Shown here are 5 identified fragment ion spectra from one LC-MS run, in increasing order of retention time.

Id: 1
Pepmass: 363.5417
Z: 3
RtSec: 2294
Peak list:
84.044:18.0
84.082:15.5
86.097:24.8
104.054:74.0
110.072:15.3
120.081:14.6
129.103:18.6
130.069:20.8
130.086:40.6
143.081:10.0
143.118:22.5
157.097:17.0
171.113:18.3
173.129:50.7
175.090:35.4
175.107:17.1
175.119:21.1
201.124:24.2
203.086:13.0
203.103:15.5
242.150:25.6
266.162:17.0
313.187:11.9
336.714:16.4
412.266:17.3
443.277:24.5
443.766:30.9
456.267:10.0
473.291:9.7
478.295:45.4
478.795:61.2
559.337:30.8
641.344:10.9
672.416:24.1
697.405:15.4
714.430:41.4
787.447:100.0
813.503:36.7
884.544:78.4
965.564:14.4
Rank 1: TTVDIFHKK
Estimated confidence: 99%
Modifications: none
Calculated mass: 1087.6026 Da
Mass error: +0.6 ppm
Matched intensity: 34%
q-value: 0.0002
Taxon: Homo sapiens
Annotation: 84.082 is imm K-NH3, 86.097 is imm L/I, 110.072 is imm H, 120.081 is imm F, 129.103 is y1-H2O, 130.086 is y1-NH3, 175.107 is a2, 203.103 is b2, 336.714 is y5²⁺, 412.266 is y3, 443.766 is y7²⁺, 559.337 is y4, 672.416 is y5, 787.447 is y6

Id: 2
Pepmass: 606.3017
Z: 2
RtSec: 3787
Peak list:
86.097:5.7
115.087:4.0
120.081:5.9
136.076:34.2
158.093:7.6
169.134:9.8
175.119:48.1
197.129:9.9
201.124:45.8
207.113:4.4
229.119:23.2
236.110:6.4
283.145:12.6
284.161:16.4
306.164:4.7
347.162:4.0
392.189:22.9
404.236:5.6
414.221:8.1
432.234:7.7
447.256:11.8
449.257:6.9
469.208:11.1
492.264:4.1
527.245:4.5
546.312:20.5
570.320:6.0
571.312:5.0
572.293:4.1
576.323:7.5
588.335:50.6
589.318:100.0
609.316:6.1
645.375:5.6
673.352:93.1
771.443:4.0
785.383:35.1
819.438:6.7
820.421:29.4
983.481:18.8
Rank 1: DIYFPEGSGVK
Estimated confidence: 90%
Modifications: none
Calculated mass: 1210.5870 Da
Mass error: +1.5 ppm
Matched intensity: 38%
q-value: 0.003
Taxon: Homo sapiens
Annotation: 86.097 is imm L/I, 120.081 is imm F, 136.076 is imm Y, 201.124 is a2, 229.119 is b2, 447.256 is y5, 527.245 is internal PEGSGV, 673.352 is y7, 820.421 is y8, 983.481 is y9

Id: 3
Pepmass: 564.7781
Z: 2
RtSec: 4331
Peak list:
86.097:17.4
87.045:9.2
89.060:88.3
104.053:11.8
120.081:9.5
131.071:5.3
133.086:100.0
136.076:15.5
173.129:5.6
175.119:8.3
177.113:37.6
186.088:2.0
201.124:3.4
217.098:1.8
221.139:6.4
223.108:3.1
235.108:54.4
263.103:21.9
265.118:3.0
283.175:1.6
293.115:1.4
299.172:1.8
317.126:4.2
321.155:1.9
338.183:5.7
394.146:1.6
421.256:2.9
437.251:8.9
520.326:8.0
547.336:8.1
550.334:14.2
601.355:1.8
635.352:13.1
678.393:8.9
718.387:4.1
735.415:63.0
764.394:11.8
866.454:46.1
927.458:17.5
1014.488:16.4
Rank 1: DFMGQIVYR
Estimated confidence: 99%
Modifications: none
Calculated mass: 1127.5434 Da
Mass error: -1.5 ppm
Matched intensity: 47%
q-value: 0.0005
Taxon: Homo sapiens
Annotation: 86.097 is imm L/I, 104.053 is imm M, 120.081 is imm F, 136.076 is imm Y, 175.119 is y1, 186.088 is internal GQ, 235.108 is a2, 263.103 is b2, 299.172 is internal GQI, 317.126 is internal MGQ, 321.155 is y2-NH3, 338.183 is y2, 394.146 is b3, 437.251 is y3, 550.334 is y4, 678.393 is y5, 718.387 is y6-NH3, 735.415 is y6, 866.454 is y7
Probable second peptide in the scan: LSYEDVFVR (2+), giving 201.124 is b2, 421.256 is y3, 520.326 is y4, 635.352 is y5, 764.394 is y6, 927.458 is y7, 1014.488 is y8

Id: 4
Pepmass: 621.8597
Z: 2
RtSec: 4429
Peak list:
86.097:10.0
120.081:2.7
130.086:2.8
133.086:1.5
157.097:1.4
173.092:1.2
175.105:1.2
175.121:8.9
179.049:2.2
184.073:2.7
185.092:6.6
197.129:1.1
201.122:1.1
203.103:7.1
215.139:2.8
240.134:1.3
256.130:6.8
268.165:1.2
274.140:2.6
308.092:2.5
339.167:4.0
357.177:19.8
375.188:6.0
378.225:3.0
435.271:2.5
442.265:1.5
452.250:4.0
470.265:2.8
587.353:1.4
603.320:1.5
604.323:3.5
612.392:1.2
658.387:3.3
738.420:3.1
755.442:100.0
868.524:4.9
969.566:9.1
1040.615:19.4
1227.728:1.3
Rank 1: TTATIPAALLDR
Estimated confidence: 99%
Modifications: none
Calculated mass: 1241.6980 Da
Mass error: +5.5 ppm
Matched intensity: 86%
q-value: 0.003
Taxon: Homo sapiens
Annotation: 86.097 is imm L/I, 173.092 is internal TA, 175.105 is a2, 175.121 is y1, 185.092 is b2-H2O, 197.129 is internal TI-H2O, 203.103 is b2, 215.139 is internal TI, 240.134 is internal PAA, 256.130 is b3-H2O, 274.140 is b3, 357.177 is b4-H2O, 375.188 is b4, 378.225 is y7²⁺, 470.265 is b5-H2O, 587.353 is y5, 658.387 is y6, 738.420 is y7-NH3, 755.442 is y7, 868.524 is y8, 969.566 is y9, 1040.615 is y10

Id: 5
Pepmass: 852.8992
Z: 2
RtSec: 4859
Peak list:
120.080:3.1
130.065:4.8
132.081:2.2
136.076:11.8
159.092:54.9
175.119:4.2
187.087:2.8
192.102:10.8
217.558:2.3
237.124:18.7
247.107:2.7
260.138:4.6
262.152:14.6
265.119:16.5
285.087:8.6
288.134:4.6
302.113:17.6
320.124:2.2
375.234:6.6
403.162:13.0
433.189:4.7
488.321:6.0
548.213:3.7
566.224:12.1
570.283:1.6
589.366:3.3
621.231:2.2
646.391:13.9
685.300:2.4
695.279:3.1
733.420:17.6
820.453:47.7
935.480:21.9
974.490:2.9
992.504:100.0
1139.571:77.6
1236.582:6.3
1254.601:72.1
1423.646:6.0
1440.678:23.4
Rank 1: YTWDFGDSSGTLISR
Estimated confidence: 99%
Modifications: none
Calculated mass: 1703.7791 Da
Mass error: +2.8 ppm
Matched intensity: 94%
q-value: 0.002
Taxon: Homo sapiens
Annotation: 120.080 is imm F, 136.076 is imm Y, 159.092 is imm W, 175.119 is y1, 237.124 is a2, 247.107 is b2-H2O, 260.138 is internal TW-CO, 262.152 is y2, 265.119 is b2, 288.134 is internal TW, 302.113 is internal WD, 320.124 is internal DFG, 375.234 is y3, 403.162 is internal TWD, 433.189 is b3-H2O, 488.321 is y4, 548.213 is b4-H2O, 566.224 is b4, 570.283 is y11²⁺, 589.366 is y5, 646.391 is y6, 695.279 is b5-H2O, 733.420 is y7, 820.453 is y8, 935.480 is y9, 974.490 is y10-H2O, 992.504 is y10, 1139.571 is y11, 1236.582 is y12-H2O, 1254.601 is y12, 1423.646 is y13-NH3, 1440.678 is y13

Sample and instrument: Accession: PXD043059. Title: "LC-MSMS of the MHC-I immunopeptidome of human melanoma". Sampled organism(s): Homo sapiens. Conditions of this sample: extract: MHC class I immunoprecipitated peptides. Protease digestion: not performed. The experiment used orbitrap as its mass spectrometer.